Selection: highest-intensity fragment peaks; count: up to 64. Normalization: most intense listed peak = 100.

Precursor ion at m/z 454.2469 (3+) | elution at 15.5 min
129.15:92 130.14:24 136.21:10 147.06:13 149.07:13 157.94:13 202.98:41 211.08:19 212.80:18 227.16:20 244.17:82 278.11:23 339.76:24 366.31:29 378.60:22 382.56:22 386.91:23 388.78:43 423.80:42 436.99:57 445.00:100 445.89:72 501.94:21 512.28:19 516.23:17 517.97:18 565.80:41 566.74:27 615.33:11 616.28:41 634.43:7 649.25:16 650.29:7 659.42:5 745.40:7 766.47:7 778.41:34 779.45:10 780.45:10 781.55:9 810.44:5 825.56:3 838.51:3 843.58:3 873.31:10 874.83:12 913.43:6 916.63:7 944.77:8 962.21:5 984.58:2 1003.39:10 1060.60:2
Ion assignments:
m/z 202.98: a(2)
m/z 244.17: y(4)(2+)
m/z 501.94: y(8)(2+)
m/z 565.80: y(9)(2+)
m/z 615.33: y(10)(2+)
m/z 616.28: y(5) or b(5)
m/z 873.31: y(7)
m/z 984.58: y(8)-H2O
Top hit: MVKEKEEAIQR - confident, 99%
Mass error: +0.6 ppm
Matched intensity: 21%
Bonds covered: 5 of 10
Protein match: Formin-like protein 2 (Fmnl2, A2APV2)
Location: 454-464
Protein's organism: Mus musculus
Residues whose order the peaks leave open: K5-E7, A8-R11

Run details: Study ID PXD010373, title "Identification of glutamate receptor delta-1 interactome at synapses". organism=Mus musculus. Sample details: strain: Swiss; material: brain synaptic membrane fraction; time: postnatal day 15; extract: immunoprecipitation, on-bead tryptic digest. Digestion enzyme: trypsin. Note that the data were acquired on Orbitrap Fusion Lumos with HCD fragmentation. Fragment masses are of low resolution, good to about 0.5 m/z.